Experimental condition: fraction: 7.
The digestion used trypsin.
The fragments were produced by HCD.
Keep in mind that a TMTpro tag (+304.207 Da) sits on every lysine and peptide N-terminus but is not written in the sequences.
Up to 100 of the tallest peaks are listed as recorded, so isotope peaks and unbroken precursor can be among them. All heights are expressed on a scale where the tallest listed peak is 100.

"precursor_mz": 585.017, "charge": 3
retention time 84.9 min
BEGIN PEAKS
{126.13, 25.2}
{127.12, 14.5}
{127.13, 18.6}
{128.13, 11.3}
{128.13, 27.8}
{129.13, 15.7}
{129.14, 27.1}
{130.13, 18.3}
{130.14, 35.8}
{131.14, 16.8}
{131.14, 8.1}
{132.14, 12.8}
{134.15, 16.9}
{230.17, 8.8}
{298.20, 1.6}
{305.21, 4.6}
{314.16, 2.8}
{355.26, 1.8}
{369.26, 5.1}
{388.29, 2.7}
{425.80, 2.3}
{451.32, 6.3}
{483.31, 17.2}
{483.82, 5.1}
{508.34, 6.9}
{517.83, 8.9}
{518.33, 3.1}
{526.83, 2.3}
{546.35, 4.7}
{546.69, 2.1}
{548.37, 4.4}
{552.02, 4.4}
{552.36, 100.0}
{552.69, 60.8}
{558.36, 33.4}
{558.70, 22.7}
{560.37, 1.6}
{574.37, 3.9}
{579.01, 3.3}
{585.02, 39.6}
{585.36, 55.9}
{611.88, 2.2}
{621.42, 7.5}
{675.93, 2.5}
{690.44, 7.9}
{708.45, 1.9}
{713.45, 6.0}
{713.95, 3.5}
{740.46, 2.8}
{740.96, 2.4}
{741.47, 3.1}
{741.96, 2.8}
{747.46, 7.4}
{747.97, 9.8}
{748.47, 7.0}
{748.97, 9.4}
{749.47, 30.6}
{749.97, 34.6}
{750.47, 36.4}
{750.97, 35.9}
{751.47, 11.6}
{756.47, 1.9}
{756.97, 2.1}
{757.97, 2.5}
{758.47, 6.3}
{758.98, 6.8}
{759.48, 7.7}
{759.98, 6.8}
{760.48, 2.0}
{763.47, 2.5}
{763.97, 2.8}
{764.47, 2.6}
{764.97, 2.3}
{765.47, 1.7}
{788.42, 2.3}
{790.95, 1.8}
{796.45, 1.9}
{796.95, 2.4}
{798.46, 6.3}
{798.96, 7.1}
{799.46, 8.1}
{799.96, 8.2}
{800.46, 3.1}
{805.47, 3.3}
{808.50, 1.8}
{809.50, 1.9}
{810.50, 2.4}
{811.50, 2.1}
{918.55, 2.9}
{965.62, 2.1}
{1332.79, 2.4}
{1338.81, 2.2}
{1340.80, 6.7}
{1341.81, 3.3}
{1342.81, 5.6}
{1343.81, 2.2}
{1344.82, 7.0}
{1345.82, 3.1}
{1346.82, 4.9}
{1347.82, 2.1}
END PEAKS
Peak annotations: 126.13 is reporter ion; 127.12 is reporter ion; 127.13 is reporter ion; 128.13 is reporter ion; 128.13 is reporter ion; 129.13 is reporter ion; 129.14 is reporter ion; 130.13 is reporter ion; 130.14 is reporter ion; 131.14 is reporter ion; 131.14 is reporter ion; 132.14 is reporter ion; 134.15 is reporter ion; 305.21 is intact tag; 369.26 is b1^2+; 425.80 is b2^2+; 451.32 is y1; 483.31 is b3^2+; 483.82 is b3^2+ M+1; 508.34 is y2; 517.83 is b4-H3PO4^2+; 518.33 is b4-H3PO4^2+ M+1; 552.36 is parent-H3PO4^3+; 552.69 is parent-H3PO4^3+ M+1; 574.37 is b5-H3PO4^2+; 579.01 is parent-H2O^3+; 585.02 is parent^3+; 585.36 is parent^3+ M+1; 621.42 is y3; 690.44 is y4-H3PO4; 788.42 is y4; 805.47 is y5-H3PO4; 918.55 is y6-H3PO4; 965.62 is b3
Peptide call: KLDS[+79.9663]LGK
Confidence: 0.99
Modified residues: phosphorylation on S4
Elemental formula: C57[13C]21H137N12[15N]6O23P
Intensity explained: 58%
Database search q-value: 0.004